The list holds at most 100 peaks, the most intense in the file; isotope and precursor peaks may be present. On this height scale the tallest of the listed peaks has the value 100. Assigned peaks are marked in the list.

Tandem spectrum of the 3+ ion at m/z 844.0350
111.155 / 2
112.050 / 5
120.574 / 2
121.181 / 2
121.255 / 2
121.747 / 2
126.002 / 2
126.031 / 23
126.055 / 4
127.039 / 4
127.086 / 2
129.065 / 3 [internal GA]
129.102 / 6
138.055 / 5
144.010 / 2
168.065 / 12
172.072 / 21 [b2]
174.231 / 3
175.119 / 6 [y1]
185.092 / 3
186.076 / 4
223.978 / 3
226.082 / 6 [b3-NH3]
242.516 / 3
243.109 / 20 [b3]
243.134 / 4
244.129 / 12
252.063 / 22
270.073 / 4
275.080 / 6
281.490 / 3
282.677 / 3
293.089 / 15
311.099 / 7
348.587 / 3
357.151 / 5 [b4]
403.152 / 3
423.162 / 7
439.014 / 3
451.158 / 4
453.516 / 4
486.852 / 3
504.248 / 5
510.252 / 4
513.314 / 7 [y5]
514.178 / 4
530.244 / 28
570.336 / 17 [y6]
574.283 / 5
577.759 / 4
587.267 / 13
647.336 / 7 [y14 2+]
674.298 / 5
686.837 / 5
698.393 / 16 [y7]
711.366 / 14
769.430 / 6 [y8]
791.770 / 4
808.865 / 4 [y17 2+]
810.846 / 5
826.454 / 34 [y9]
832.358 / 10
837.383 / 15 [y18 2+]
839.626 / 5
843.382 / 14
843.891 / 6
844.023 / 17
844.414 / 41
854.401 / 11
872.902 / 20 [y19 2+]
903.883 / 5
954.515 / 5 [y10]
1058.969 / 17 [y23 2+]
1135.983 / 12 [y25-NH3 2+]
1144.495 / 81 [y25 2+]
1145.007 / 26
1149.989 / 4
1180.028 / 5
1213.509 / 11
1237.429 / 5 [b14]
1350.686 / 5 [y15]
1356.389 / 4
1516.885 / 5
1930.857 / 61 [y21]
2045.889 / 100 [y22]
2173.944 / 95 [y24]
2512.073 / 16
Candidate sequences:
- NGANGADGEAGEDGPAGNQGAQGPAGLR plus a sodium ion in place of a proton (+21.982 Da), site not determined: good, 90%

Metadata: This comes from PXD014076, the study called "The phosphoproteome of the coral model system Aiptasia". Biological source: Exaiptasia diaphana. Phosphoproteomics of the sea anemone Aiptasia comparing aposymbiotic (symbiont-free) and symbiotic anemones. Sample details: material: whole anemones; extract: TiO2 phosphopeptide enrichment after high pH fractionation. Peptides were generated by digestion with trypsin. Where isotope peaks gave a fragment's charge, it was converted to its singly charged m/z.